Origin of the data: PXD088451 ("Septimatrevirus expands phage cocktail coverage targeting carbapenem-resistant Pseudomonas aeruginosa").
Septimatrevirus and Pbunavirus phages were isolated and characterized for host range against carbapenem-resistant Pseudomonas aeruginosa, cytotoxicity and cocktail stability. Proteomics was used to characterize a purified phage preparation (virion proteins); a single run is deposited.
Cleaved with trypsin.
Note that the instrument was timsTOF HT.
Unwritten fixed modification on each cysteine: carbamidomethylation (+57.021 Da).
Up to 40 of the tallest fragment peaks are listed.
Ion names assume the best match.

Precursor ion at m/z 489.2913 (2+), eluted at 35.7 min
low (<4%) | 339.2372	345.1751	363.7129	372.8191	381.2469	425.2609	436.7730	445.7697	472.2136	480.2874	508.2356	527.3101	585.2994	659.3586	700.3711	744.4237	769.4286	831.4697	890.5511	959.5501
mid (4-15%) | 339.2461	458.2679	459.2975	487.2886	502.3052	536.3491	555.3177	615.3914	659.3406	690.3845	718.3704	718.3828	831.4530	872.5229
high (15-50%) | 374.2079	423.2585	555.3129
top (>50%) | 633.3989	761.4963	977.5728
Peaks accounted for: y5 633.3989, y6 761.4963, internal-PLY 374.2079, b5 555.3129, y3 423.2585, b7 831.4530, b6 718.3828, y4 536.3491, internal-PLYL 487.2886, internal-KPLY 502.3052, y7-H2O 872.5229, a6 690.3845, b6-H2O 700.3711, parent-H2O²⁺ 480.2874, internal-KPL 339.2372, y7-H2O²⁺ 436.7730, b3 345.1751, y7 890.5511, y6²⁺ 381.2469, y7²⁺ 445.7697
Matches:
- SEKPLYLK	0.99
Mods: none | Theoretical neutral mass: 976.5593 Da | Intensity explained: 63% | Bond coverage: 7 of 7 | Residues the ladder does not order: none